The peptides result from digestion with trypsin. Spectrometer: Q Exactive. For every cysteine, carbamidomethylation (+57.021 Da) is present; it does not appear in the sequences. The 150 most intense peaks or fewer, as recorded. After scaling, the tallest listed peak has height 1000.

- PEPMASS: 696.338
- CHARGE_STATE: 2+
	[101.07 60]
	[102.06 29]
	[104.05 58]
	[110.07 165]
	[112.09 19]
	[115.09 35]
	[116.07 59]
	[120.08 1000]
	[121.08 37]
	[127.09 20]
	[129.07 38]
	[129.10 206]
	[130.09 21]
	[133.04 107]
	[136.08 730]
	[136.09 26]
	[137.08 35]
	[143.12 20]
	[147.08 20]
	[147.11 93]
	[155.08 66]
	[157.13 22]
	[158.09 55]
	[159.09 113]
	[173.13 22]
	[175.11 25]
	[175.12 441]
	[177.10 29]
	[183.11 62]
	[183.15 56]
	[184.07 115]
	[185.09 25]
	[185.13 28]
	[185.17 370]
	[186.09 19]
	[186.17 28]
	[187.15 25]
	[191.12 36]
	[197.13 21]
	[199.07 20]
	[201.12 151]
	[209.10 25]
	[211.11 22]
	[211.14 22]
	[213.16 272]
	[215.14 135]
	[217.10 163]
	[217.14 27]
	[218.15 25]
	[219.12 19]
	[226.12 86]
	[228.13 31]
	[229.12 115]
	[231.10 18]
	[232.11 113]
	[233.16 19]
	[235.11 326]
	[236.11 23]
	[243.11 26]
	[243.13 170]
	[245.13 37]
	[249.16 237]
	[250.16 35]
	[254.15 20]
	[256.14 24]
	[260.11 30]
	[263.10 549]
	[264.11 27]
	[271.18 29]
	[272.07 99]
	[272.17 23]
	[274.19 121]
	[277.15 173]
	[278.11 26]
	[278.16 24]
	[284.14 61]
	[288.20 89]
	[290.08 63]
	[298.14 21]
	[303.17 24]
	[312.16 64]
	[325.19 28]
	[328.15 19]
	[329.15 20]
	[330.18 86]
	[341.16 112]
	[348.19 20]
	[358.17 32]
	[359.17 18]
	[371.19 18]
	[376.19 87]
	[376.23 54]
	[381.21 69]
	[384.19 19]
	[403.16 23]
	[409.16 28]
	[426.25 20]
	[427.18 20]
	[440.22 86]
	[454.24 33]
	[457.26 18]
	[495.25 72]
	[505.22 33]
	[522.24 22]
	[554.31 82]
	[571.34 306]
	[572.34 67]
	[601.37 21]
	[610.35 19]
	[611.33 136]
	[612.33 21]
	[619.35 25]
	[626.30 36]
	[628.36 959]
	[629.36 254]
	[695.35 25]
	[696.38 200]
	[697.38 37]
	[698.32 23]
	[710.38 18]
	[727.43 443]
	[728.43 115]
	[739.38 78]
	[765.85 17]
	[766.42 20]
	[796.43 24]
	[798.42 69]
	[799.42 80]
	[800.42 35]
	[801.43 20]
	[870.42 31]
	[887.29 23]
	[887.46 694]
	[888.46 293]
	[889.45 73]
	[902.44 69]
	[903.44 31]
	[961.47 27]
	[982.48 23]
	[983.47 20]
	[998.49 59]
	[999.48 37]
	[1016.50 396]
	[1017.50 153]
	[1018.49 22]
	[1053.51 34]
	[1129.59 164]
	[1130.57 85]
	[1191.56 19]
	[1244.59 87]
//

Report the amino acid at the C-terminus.
R = arginine.

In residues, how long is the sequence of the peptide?
11 residues long.

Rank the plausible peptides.
FDLECVGPWLR (90%)

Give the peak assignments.
175.12  y1
288.20  y2
571.34  y4
628.36  y5
727.43  y6
887.46  y7
1016.50  y8
1129.59  y9
1244.59  y10
263.10  b2
376.19  b3
505.22  b4
158.09  y1-NH3
271.18  y2-NH3
457.26  y3-NH3
554.31  y4-NH3
611.33  y5-NH3
870.42  y7-NH3
998.49  y8-H2O
358.17  b3-H2O
235.11  a2
348.19  a3
127.09  internal-GP-CO
155.08  internal-GP
201.12  internal-DL-CO
215.14  internal-LE-CO
229.12  internal-DL
232.11  internal-CV-CO
243.13  internal-LE
254.15  internal-VGP
256.14  internal-PW-CO
260.11  internal-CV
272.07  internal-EC-H2O
284.14  internal-PW
290.08  internal-EC
341.16  internal-GPW
454.24  internal-GPWL
102.06  imm E
112.09  imm R-NH3
120.08  imm F
133.04  imm C(cam)
159.09  imm W
121.08  imm F iso1
236.11  a2 iso1
264.11  b2 iso1
572.34  y4 iso1
629.36  y5 iso1
728.43  y6 iso1
888.46  y7 iso1
1017.50  y8 iso1
1018.49  y8 iso2

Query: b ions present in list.
b2, b3 and b4.

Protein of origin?
RING-type domain-containing protein (NCU07060, Q7S5V7), residues 162 to 172.

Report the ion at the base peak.
That's imm F at m/z 120.08, in other words the immonium ion of phenylalanine.